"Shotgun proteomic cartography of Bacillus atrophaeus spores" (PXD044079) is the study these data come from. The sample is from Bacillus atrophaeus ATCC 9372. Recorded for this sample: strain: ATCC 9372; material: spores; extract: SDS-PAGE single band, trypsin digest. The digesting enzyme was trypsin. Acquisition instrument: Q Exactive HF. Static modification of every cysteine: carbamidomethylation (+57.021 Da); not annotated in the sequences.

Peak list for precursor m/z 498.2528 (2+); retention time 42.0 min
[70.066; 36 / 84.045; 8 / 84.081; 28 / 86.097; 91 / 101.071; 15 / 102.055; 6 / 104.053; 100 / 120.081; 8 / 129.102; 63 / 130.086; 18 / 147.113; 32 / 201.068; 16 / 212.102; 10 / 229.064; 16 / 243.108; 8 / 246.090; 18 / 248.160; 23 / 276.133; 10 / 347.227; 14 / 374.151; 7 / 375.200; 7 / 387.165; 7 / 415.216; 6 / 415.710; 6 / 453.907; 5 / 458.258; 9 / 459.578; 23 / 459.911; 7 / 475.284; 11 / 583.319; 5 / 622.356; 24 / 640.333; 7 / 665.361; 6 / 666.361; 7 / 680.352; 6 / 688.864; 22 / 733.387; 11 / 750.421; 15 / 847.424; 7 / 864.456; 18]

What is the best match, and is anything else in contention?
{"MNQFQVTK": "99%"}

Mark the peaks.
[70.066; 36 none / 84.045; 8 imm(Q-NH3) / 84.081; 28 imm(K-NH3) / 86.097; 91 none / 101.071; 15 imm(Q) / 102.055; 6 none / 104.053; 100 imm(M) / 120.081; 8 imm(F) / 129.102; 63 y1-H2O / 130.086; 18 y1-NH3 / 147.113; 32 y1 / 201.068; 16 none / 212.102; 10 none / 229.064; 16 b2-NH3 / 243.108; 8 int(NQ) / 246.090; 18 b2 / 248.160; 23 y2 / 276.133; 10 int(QF) / 347.227; 14 y3 / 374.151; 7 b3 / 375.200; 7 int(FQV) / 387.165; 7 none / 415.216; 6 none / 415.710; 6 none / 453.907; 5 none / 458.258; 9 y4-NH3 / 459.578; 23 none / 459.911; 7 none / 475.284; 11 y4 / 583.319; 5 none / 622.356; 24 y5 / 640.333; 7 none / 665.361; 6 none / 666.361; 7 none / 680.352; 6 none / 688.864; 22 none / 733.387; 11 y6-NH3 / 750.421; 15 y6 / 847.424; 7 y7-NH3 / 864.456; 18 y7]